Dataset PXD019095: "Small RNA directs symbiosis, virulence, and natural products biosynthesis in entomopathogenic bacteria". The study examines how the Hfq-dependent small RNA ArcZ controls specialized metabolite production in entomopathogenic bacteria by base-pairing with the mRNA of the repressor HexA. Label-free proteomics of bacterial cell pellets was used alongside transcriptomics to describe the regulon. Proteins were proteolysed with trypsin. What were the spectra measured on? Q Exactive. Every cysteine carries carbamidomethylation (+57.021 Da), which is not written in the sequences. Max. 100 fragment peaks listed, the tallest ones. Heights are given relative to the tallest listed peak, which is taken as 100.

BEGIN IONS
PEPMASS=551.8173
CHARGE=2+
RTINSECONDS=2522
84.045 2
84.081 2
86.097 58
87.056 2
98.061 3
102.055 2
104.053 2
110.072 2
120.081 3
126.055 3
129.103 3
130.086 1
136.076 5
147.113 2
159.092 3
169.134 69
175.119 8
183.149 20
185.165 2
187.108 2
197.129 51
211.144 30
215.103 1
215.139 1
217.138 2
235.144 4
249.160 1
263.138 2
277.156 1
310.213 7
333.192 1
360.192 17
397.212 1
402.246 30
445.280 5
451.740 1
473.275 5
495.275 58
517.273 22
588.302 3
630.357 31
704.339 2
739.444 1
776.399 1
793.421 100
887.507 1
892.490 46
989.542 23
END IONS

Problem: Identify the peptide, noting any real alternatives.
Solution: IPVYLDGGIR (99%)

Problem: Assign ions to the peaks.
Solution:
175.119 y1 +R
402.246 y4 +GGI
517.273 y5 +D
630.357 y6 +L
793.421 y7 +Y
397.212 y7++
892.490 y8 +V
989.542 y9 +P
495.275 y9++
211.144 b2 +IP
310.213 b3 +V
473.275 b4 +Y
776.399 y7-NH3
183.149 a2
445.280 a4
169.134 internal PV-CO
197.129 internal PV
235.144 internal VY-CO
249.160 internal YL-CO
263.138 internal VY
277.156 internal YL
360.192 internal PVY
588.302 internal PVYLD
86.097 Imm-L/I
136.076 Imm-Y

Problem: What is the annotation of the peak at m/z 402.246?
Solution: The m/z 402.246 peak is y4, meaning the last 4 residues (GGIR), charge 1+.